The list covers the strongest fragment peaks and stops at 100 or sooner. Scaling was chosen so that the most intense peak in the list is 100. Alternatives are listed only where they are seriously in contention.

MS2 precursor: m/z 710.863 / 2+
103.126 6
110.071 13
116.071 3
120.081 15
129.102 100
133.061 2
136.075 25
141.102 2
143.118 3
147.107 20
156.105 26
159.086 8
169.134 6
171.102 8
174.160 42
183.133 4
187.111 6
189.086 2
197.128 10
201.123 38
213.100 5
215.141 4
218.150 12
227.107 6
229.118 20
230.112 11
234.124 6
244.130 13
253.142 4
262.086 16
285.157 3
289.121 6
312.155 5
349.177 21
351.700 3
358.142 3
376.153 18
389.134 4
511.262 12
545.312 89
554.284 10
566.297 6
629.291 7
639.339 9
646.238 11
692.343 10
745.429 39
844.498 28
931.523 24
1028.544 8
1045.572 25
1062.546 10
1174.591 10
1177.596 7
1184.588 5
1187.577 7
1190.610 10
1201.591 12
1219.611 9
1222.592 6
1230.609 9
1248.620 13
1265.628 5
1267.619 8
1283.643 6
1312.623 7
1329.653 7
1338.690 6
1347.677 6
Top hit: DIM[Oxidation]NSVSIPVMAK, very high, 99%
Theoretical neutral mass: 1419.7102 Da | Share of listed intensity explained: 46% | Cleavages seen: 7 of 12 | Order taken from the database: D1-I2, S7-I8, P9-M11, A12-K13
Labelled peaks:
* 129.102 = y1-H2O
* 545.312 = y5
* 745.429 = y7
* 201.123 = a2
* 844.498 = y8
* 1045.572 = y10
* 931.523 = y9
* 229.118 = b2
* 376.153 = b3
* 218.150 = y2
* 1174.591 = y11-H2O
* 1028.544 = y10-NH3
* 312.155 = b3-CH4SO
* 358.142 = b3-H2O

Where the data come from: Digestion was done with trypsin.